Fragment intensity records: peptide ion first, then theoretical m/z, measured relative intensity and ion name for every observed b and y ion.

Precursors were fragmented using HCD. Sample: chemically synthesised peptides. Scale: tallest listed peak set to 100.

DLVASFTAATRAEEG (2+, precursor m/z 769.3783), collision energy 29
'205.082','6' (y2)
'229.118','100' (b2)
'328.187','65' (b3)
'334.124','2' (y3)
'399.224','22' (b4)
'405.162','3' (y4)
'486.256','8' (b5)
'561.263','18' (y5)
'633.324','5' (b6)
'655.323','2' (y13++)
'662.310','22' (y6)
'733.348','36' (y7)
'804.385','40' (y8)
'905.432','63' (y9)
'977.494','2' (b10)
'1052.501','37' (y10)
'1133.595','7' (b11)
'1139.533','56' (y11)
'1204.632','6' (b12)
'1210.570','56' (y12)
'1309.638','8' (y13)
'1333.675','13' (b13)

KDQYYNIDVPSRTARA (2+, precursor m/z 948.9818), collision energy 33
'244.129','6' (b2)
'246.156','3' (y2)
'317.193','4' (y3)
'372.188','8' (b3)
'418.241','7' (y4)
'429.251','22' (y8++)
'535.251','9' (b4)
'681.860','3' (y12++)
'698.314','10' (b5)
'758.427','14' (y7)
'763.392','6' (y13++)
'812.357','6' (b6)
'827.421','100' (y14++)
'857.495','72' (y8)
'884.934','8' (y15++)
'904.458','9' (b15++)
'925.441','8' (b7)
'972.522','9' (y9)
'1040.468','49' (b8)
'1139.537','7' (b9)
'1199.649','5' (y11)

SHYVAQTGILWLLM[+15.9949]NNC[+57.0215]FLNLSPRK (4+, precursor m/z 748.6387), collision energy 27
'225.098','11' (b2)
'388.162','11' (b3)
'400.267','14' (y3)
'422.701','9' (b8++)
'479.243','16' (b9++)
'487.230','9' (b4)
'487.299','23' (y4)
'535.785','12' (b10++)
'558.267','12' (b5)
'579.304','11' (y14+++)
'600.383','8' (y5)
'624.830','5' (y10++)
'628.825','20' (b11++)
'641.331','21' (y15+++)
'679.025','9' (y16+++)
'681.851','27' (y11++)
'685.367','8' (b12++)
'686.326','15' (b6)
'714.426','17' (y6)
'755.369','57' (y12++)
'787.373','11' (b7)
'811.911','100' (y13++)
'844.395','58' (b8)
'868.453','78' (y14++)
'929.469','22' (b16++)
'957.479','72' (b9)
'961.492','92' (y15++)
'1018.034','33' (y16++)
'1070.563','53' (b10)
'1074.576','5' (y17++)
'1256.642','13' (b11)

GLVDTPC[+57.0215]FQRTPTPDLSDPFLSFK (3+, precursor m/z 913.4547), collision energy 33
'147.113','14' (y1)
'171.113','37' (b2)
'270.181','10' (b3)
'294.181','17' (y2)
'381.213','39' (y3)
'385.208','8' (b4)
'427.226','7' (y7++)
'486.256','9' (b5)
'494.297','19' (y4)
'633.324','4' (y11++)
'641.366','3' (y5)
'738.419','100' (y6)
'853.445','6' (y7)
'860.949','3' (y15++)
'924.978','1' (y16++)
'940.477','10' (y8)
'943.459','3' (b17++)
'998.512','5' (y17++)
'1053.562','11' (y9)
'1078.528','4' (y18++)
'1127.054','20' (y19++)
'1168.589','4' (y10)
'1177.578','4' (y20++)
'1235.091','6' (y21++)
'1265.641','15' (y11)
'1275.615','2' (b11)
'1372.668','1' (b12)
'1463.742','4' (y13)
'1473.715','2' (b13)
'1564.789','1' (y14)

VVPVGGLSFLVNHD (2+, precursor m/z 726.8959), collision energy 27
'199.144','5' (b2)
'271.104','2' (y2)
'296.197','1' (b3)
'385.147','3' (y3)
'484.215','2' (y4)
'597.299','2' (y5)
'627.828','100' (y12++)
'677.362','2' (y13++)
'744.367','2' (y6)
'831.400','6' (y7)
'944.484','1' (y8)
'1001.505','3' (y9)
'1058.526','17' (y10)
'1157.595','3' (y11)
'1254.648','9' (y12)

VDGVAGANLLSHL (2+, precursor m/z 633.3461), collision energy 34
'132.102','13' (y1)
'215.103','30' (b2)
'269.161','34' (y2)
'272.124','100' (b3)
'356.193','43' (y3)
'371.193','9' (b4)
'469.277','19' (y4)
'582.361','8' (y5)
'696.404','13' (y6)
'767.441','8' (y7)
'824.462','42' (y8)
'895.500','67' (y9)
'994.568','24' (y10)
'1051.589','11' (y11)
'1166.616','7' (y12)